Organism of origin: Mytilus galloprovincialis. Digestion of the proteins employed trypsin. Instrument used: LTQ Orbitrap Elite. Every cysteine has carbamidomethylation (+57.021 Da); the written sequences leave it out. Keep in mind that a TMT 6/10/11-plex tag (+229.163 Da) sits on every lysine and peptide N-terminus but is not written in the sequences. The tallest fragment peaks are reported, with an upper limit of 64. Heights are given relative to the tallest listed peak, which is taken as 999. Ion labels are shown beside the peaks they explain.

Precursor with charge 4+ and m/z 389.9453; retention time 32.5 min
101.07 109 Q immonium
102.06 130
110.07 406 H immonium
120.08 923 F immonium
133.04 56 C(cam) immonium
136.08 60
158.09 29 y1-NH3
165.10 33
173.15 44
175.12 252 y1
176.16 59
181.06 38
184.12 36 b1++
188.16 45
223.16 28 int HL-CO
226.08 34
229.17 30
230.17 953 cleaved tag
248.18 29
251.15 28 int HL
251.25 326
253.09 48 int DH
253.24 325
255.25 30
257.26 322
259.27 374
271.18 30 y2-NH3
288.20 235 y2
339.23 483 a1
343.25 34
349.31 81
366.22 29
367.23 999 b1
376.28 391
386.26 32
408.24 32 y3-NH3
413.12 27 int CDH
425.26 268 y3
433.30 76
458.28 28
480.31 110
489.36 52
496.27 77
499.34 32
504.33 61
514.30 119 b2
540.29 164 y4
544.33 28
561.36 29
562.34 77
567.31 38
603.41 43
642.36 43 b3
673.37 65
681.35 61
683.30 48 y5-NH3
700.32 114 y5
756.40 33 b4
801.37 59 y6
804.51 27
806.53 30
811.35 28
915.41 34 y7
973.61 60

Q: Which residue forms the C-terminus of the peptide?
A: Residue: arginine (R).

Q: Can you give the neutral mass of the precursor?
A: First m/z − 1.00728, then × 4: 1555.752 Da.

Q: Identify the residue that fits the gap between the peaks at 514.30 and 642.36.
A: The gap comes to 128.06. The residue that fits is glutamine (Q), residue mass 128.06.

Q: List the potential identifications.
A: HFQNTCDHLR (almost certain)